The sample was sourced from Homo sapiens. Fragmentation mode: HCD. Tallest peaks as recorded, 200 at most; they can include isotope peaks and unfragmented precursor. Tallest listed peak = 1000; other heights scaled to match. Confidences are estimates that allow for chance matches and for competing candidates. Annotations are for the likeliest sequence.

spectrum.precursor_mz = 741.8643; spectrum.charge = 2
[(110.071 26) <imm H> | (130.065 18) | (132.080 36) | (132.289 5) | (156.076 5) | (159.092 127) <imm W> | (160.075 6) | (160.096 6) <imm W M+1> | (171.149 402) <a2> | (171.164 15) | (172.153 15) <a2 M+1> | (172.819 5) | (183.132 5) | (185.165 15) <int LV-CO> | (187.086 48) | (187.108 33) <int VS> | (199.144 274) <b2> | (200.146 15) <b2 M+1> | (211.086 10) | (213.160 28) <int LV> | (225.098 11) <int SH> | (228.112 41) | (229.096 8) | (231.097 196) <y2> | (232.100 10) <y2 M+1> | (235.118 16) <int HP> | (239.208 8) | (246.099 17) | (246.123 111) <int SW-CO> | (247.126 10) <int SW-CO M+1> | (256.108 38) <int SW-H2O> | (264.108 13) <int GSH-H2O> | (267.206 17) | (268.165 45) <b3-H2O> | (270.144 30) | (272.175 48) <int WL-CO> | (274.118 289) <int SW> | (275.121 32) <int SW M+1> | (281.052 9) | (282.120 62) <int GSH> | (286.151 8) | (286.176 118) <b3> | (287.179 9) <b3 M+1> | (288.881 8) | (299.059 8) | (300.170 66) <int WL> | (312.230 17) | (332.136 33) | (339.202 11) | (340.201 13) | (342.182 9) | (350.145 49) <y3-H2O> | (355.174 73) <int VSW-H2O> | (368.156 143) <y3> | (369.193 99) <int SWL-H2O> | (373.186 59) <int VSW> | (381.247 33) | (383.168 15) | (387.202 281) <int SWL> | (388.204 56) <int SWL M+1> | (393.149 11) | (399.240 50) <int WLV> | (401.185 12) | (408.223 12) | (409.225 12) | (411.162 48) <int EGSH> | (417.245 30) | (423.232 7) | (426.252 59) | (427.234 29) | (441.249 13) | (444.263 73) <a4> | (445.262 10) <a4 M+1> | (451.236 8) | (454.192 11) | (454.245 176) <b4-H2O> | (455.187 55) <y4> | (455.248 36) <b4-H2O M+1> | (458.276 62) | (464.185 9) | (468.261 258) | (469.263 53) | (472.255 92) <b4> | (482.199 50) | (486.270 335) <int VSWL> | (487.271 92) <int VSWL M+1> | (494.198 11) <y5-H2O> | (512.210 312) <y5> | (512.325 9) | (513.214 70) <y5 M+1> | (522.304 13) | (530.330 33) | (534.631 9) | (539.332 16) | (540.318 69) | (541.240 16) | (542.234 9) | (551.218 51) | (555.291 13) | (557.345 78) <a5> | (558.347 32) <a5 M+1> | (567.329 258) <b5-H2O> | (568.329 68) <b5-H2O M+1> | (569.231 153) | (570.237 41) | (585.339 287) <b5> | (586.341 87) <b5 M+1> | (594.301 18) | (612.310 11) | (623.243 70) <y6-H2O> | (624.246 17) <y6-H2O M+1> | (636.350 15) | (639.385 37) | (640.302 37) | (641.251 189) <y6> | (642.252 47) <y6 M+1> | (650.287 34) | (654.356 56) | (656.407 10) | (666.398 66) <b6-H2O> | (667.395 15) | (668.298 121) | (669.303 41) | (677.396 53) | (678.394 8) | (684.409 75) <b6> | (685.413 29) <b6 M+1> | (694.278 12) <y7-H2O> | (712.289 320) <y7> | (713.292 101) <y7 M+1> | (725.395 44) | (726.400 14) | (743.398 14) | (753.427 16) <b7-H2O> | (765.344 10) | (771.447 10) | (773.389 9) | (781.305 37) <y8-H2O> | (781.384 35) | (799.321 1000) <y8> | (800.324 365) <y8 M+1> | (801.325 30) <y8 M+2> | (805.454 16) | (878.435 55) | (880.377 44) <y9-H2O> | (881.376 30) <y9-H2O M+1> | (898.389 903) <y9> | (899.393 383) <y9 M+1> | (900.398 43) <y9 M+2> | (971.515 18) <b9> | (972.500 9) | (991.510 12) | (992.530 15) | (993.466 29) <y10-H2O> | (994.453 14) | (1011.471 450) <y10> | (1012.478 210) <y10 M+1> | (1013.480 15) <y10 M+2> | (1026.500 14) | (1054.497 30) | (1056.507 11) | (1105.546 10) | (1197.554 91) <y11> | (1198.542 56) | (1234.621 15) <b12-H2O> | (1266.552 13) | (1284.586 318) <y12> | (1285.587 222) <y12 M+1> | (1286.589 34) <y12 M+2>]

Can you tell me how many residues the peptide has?
Number of residues: 14.

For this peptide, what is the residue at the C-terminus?
Aspartate [D].

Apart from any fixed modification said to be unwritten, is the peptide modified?
No modification to report.

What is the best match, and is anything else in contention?
1) VVSWLVSAEGSHPD: secure, 99%